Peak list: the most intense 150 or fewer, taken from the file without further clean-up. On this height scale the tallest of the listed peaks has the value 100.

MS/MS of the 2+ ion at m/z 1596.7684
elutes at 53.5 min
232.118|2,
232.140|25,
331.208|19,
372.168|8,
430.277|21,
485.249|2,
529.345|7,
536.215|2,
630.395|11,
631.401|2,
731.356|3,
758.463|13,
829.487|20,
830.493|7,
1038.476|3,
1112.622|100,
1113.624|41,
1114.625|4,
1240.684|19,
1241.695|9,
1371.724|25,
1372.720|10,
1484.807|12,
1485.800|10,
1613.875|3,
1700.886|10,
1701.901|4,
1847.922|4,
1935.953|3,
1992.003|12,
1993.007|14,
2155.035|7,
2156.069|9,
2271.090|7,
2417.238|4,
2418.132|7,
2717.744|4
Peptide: GQWLSGFFDYGSFSEIMQPWAQTVVVGR - 99%
Mods: none | Calculated monoisotopic mass: 3191.5175 Da | Mass error: +1.5 ppm | Explained intensity: 91% | Cleavages seen: 18 of 27 | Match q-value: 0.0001 | From protein: Acetyl-CoA carboxylase 1 (ACACA, Q13085) | Protein positions: 1948-1975 | Neutral mass: 3191.522 Da
Matched peaks: y2 232.140, y3 331.208, y4 430.277, y5 529.345, y6 630.395, y7 758.463, y8 829.487, y10 1112.622, y11 1240.684, y12 1371.724, y13 1484.807, y14 1613.875, y15 1700.886, y16 1847.922, y18 1992.003, y19 2155.035, b3 372.168, b4 485.249, b9 1038.476, y6 isotope 631.401, y8 isotope 830.493, y10 isotope 1113.624, y10 2nd isotope 1114.625, y11 isotope 1241.695, y12 isotope 1372.720, y13 isotope 1485.800, y15 isotope 1701.901, y18 isotope 1993.007

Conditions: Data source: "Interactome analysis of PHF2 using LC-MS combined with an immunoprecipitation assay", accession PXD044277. The sample is from Homo sapiens. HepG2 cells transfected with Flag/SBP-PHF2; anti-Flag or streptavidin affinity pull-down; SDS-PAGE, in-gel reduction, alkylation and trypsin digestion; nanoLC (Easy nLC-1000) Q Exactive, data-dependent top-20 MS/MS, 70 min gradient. Conditions of this sample: strain: HepG2; material: cells; genotype: overexpression of Flag/SBP-tagged PHF2; extract: streptavidin affinity pull-down; treatment: bait: Flag/SBP-PHF2. Peptides were generated by digestion with trypsin. How were the spectra acquired? On Q Exactive, using HCD.